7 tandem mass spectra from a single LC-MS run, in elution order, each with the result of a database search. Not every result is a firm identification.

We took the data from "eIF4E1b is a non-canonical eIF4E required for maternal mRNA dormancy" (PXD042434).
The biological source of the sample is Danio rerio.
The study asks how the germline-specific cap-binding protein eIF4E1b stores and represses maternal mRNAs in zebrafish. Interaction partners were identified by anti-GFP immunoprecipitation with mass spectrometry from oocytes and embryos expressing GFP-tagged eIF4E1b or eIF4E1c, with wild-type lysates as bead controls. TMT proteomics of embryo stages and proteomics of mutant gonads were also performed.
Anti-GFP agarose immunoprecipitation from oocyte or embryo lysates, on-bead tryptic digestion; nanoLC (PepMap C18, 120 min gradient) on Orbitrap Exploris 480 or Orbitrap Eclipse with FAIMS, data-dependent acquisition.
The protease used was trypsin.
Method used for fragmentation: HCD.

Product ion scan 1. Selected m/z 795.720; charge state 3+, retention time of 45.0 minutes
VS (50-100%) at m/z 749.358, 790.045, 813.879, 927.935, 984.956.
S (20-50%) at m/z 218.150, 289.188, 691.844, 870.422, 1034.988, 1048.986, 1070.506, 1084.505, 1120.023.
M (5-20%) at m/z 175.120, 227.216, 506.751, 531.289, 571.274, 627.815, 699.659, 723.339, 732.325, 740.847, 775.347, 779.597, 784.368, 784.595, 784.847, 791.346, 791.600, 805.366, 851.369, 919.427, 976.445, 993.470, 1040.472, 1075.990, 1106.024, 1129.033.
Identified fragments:
- 218.150: y2+ +AK
- 289.188: y3+ +A
- 531.289: y5+ +NQ
- 506.751: b8++
- 571.274: b9++ +E
- 627.815: b10++ +L
- 691.844: b11++ +Q
- 749.358: b12++ +D
- 813.879: b13++ +E
- 870.422: b14++ +I
- 927.935: b15++ +N(+0.98)
- 984.956: b16++ +N
- 1048.986: b17++ +Q
- 1084.505: b18++ +A
- 1120.023: b19++ +A
- 1106.024: y19-H2O++
- 740.847: b12-NH3++
- 805.366: b13-NH3++
- 919.427: b15-NH3++
- 976.445: b16-NH3++
- 1040.472: b17-NH3++
- 1075.990: b18-NH3++
- 790.045: precursor-NH3+++
Sequences that fit:
1. RQAQQERDELQDEIN(+0.98)NQAAK [98%]
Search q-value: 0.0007; Source protein: Myosin-9 isoform X1 (myh9b, A0AC58J082); Protein positions: 1700-1719

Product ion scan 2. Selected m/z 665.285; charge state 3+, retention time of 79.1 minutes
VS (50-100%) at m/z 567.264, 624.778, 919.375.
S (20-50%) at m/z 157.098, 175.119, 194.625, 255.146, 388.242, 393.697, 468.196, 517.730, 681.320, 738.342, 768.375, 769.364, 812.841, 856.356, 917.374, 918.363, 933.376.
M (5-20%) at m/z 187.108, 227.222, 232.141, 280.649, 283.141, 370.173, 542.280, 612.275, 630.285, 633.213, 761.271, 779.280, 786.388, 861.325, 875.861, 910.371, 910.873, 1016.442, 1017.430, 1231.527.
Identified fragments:
- 175.119: y1+ +R
- 388.242: y3+ +GR
- 194.625: y3++
- 280.649: y5++ +GD
- 786.388: y7+ +PE
- 393.697: y7++
- 468.196: y8++ +C[+45.9877]
- 517.730: y9++ +V
- 567.264: y10++ +V
- 624.778: y11++ +D
- 681.320: y12++ +I
- 738.342: y13++ +N
- 812.841: y14++ +C[+45.9877]
- 875.861: y16++ +GS[-18.0106]
- 919.375: y17++ +S
- 157.098: b2+ +GV
- 370.173: b5+ +SGS[-18.0106]
- 633.213: b7+ +C[+45.9877]N
- 861.325: b9+ +ID
- 910.371: b18++
- 542.280: y5-H2O+
- 768.375: y7-H2O+
- 769.364: y7-NH3+
- 917.374: y8-H2O+
- 918.363: y8-NH3+
- 1016.442: y9-H2O+
- 1017.430: y9-NH3+
- 1231.527: y11-NH3+
- 910.873: y17-NH3++
- 283.141: b4-H2O+
- 187.108: int. VS
- 612.275: int. PEGDGR
Sequences that fit:
1. GVSGS[-18.0106]C[+45.9877]NIDVVC[+45.9877]PEGDGRR [15%]
2. GVS[-18.0106]GSC[+45.9877]NIDVVC[+45.9877]PEGDGRR [15%]

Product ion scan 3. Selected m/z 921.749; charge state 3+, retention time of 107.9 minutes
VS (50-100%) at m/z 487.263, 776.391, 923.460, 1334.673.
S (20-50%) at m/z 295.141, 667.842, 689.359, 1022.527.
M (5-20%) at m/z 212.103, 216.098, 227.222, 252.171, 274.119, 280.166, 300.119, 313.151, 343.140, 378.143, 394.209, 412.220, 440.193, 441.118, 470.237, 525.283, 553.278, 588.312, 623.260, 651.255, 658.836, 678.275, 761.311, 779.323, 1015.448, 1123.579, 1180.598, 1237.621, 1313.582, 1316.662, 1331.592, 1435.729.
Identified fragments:
- 487.263: y5+
- 588.312: y6+ +T
- 689.359: y7+ +T
- 776.391: y8+ +S
- 923.460: y9+ +F
- 1022.527: y10+ +V
- 1123.579: y11+ +T
- 1180.598: y12+ +G
- 1237.621: y13+ +G
- 1334.673: y14+ +P
- 667.842: y14++
- 1435.729: y15+ +T
- 274.119: b2+ +SW
- 441.118: b3+ +S(+79.97)
- 651.255: b5+ +PL
- 470.237: y5-NH3+
- 1316.662: y14-H2O+
- 658.836: y14-H2O++
- 343.140: b3-H3PO4+
- 440.193: b4-H3PO4+
- 553.278: b5-H3PO4+
- 1015.448: b9-H3PO4+
- 1331.592: b12-H3PO4+
- 623.260: a5+
- 212.103: int. PGG
- 216.098: int. SQ
- 300.119: int. PDS
- 313.151: int. TPGG
- 378.143: int. S(+79.97)PL
- 412.220: int. PGGTV
- 678.275: int. PDSYSQ
Sequences that fit:
1. SWS(+79.97)PLPDSYSQTPGGTVFSTTPGGTR [98%]
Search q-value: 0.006; Source protein: Eukaryotic translation initiation factor 4E-binding protein 3 (eif4ebp3, Q5U3D2); Protein positions: 21-46

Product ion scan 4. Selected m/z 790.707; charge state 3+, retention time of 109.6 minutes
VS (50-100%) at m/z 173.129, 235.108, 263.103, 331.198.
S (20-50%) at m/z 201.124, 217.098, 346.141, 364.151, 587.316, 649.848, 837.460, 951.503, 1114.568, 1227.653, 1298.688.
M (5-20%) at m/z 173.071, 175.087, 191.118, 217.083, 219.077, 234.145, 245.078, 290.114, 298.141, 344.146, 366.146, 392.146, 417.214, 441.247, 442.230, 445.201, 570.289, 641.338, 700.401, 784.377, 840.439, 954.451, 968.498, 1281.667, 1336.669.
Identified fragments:
- 234.145: y2+ +SK
- 331.198: y3+ +P
- 587.316: y5+ +QQ
- 700.401: y6+ +I
- 837.460: y7+ +H
- 951.503: y8+ +N
- 1114.568: y9+ +Y
- 1227.653: y10+ +L
- 1298.688: y11+ +A
- 649.848: y11++
- 954.451: y15++
- 263.103: b2+ +FD
- 364.151: b3+ +T
- 441.247: y4-H2O+
- 442.230: y4-NH3+
- 570.289: y5-NH3+
- 1281.667: y11-NH3+
- 641.338: y11-NH3++
- 346.141: b3-H2O+
- 235.108: a2+
- 173.129: int. TV-CO
- 201.124: int. TV
- 217.083: int. DT
- 245.078: int. ED
- 290.114: int. W(+31.99)A
- 344.146: int. VED
- 366.146: int. FW(+31.99)
- 392.146: int. EDF
Sequences that fit:
1. FDTVEDFW(+31.99)ALYNHIQQPSK [85%]
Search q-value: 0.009; Source protein: Eukaryotic translation initiation factor 4E family member 1c isoform X1 (eif4e1c, A0AC58H109); Protein positions: 79-97

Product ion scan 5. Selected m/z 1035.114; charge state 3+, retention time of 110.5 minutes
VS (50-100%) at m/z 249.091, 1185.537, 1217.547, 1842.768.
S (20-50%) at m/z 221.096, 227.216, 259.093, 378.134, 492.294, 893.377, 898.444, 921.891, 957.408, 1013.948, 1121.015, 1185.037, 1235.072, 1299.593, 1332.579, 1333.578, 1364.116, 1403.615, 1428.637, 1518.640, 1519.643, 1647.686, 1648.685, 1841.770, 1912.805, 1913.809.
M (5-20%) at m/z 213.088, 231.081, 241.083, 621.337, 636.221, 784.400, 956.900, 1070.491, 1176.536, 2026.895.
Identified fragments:
- 492.294: y4+
- 621.337: y5+ +E
- 784.400: y6+ +Y
- 898.444: y7+ +N
- 1217.547: y10+ +GC[+45.9877]I
- 1332.579: y11+ +N[+0.9840]
- 1403.615: y12+ +A
- 1518.640: y13+ +D
- 1647.686: y14+ +E
- 1841.770: y16+ +GH
- 1912.805: y17+ +A
- 956.900: y17++
- 1185.037: y21++
- 249.091: b2+ +M[+15.9949]T
- 378.134: b3+ +E
- 636.221: b5+ +EE
- 231.081: b2-H2O+
- 221.096: a2+
- 241.083: int. EE-H2O
- 259.093: int. EE
- 957.408: y17++ isotope
- 1185.537: y21++ isotope
- 1333.578: y11+ isotope
- 1519.643: y13+ isotope
- 1648.685: y14+ isotope
- 1842.768: y16+ isotope
- 1913.809: y17+ isotope
Sequences that fit:
1. M[+15.9949]TEEEVETLLAGHEDAN[+0.9840]GC[+45.9877]INYEAFVR [90%]

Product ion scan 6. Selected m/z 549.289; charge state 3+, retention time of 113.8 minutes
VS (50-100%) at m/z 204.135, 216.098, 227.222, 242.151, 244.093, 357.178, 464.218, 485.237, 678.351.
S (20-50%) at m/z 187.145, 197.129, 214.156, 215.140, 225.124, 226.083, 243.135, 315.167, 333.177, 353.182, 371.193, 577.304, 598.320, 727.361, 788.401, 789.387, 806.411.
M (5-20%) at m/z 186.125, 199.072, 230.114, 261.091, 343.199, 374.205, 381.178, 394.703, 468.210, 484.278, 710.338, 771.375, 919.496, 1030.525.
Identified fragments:
- 204.135: y2+ +GK
- 333.177: y3+ +Q(+0.98)
- 464.218: y4+ +M
- 577.304: y5+ +L
- 678.351: y6+ +T
- 806.411: y7+ +Q
- 919.496: y8+ +L
- 244.093: b2+ +NE
- 357.178: b3+ +L
- 485.237: b4+ +Q
- 598.320: b5+ +I
- 727.361: b6+ +E
- 186.125: y2-H2O+
- 315.167: y3-H2O+
- 788.401: y7-H2O+
- 789.387: y7-NH3+
- 394.703: y7-H2O++
- 1030.525: y9-H2O+
- 226.083: b2-H2O+
- 468.210: b4-NH3+
- 710.338: b6-NH3+
- 216.098: a2+
- 187.145: int. TL-CO
- 197.129: int. TL-H2O
- 214.156: int. LQ-CO
- 215.140: int. TL
- 225.124: int. EL-H2O
- 230.114: int. QT
- 242.151: int. LQ
- 243.135: int. EL
- 261.091: int. MQ(+0.98)
- 343.199: int. LQT
- 353.182: int. ELQ-H2O
- 371.193: int. ELQ
- 484.278: int. ELQI
Sequences that fit:
1. NELQIELQTLMQ(+0.98)GK [99%]
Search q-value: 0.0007; Source protein: Myosin-9 isoform X1 (myh9b, A0AC58J082); Protein positions: 1230-1243

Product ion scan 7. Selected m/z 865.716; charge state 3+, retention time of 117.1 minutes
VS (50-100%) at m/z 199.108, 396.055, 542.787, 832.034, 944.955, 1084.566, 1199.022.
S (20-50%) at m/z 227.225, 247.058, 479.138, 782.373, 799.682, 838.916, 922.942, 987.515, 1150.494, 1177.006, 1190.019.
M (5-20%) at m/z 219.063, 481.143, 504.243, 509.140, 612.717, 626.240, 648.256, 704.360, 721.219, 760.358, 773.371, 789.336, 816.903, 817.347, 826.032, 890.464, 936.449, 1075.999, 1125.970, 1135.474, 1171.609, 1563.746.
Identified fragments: no assignments
Sequences that fit: not identified